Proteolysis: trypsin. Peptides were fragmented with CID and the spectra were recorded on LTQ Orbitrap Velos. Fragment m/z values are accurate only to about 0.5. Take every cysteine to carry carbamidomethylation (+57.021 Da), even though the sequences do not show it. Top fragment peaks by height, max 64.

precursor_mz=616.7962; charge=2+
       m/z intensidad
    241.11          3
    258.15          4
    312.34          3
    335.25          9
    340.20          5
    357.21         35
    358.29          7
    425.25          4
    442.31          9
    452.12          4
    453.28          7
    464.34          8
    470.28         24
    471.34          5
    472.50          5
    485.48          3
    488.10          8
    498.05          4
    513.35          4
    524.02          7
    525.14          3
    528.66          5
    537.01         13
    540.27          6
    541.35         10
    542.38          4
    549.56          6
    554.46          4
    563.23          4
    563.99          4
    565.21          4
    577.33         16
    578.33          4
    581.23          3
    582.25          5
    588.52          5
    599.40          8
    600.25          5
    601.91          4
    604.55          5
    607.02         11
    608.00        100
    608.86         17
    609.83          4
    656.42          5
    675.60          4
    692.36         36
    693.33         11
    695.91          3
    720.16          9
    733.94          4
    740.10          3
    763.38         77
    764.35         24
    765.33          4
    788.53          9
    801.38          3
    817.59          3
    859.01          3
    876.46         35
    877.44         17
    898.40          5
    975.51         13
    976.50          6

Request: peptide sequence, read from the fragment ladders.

The precursor is at m/z 616.7962, its charge is 2+, and its neutral mass is 1231.578 Da.

y ladder as read from the C-terminus, with water plus a proton (19.018) as the base:
y2 335.25: +316.23 = a gap, perhaps C(+57.02) + R
y3 464.34: +129.09 = E
y4 577.33: +112.99 = L/I
y5 692.36: +115.03 = D
y6 763.38: +71.02 = A
y7 876.46: +113.08 = L/I
y8 975.51: +99.05 = V
Remaining mass between the last y ion and MH+: 257.08 = a gap, perhaps A + W, or C(+57.02) + P, or E + K/Q, or R + T

The b ions, taken from the N-terminus, build up from a proton (1.007):
b2 258.15: +257.14 = a gap, perhaps A + W, or C(+57.02) + P, or E + K/Q, or R + T
b3 357.21: +99.06 = V
b4 470.28: +113.07 = L/I
b5 541.35: +71.07 = A
b6 656.42: +115.07 = D
b8 898.40: +241.98 = a gap, perhaps E + L/I, or K/Q + N
How far from the last b ion to MH+ minus water? 316.17 = a gap, perhaps C(+57.02) + R

Partial sequence: [257.14 Da]VLADLE[316.23 Da]. Mass does not tell L from I, so L stands for either.

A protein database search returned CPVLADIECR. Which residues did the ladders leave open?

257.14: C[+57.0215]P, 257.083 by calculation
316.23: C[+57.0215]R, 316.132 by calculation
Total: 1231.569 Da calculated, 1231.578 Da from the precursor.

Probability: 99%
What each peak is:
prec-H2O++: 608.00
y6: 763.38
y5: 692.36
y7: 876.46
b3: 357.21
b4: 470.28
y6 isotope: 764.35
y7 isotope: 877.44
y4: 577.33
y9++: 537.01
y8: 975.51
y5 isotope: 693.33
b5: 541.35
a4: 442.31
y2: 335.25
y3: 464.34
b3 isotope: 358.29
y8 isotope: 976.50
b6: 656.42
b8: 898.40
b4 isotope: 471.34
b5 isotope: 542.38
b2: 258.15
y4 isotope: 578.33
a5: 513.35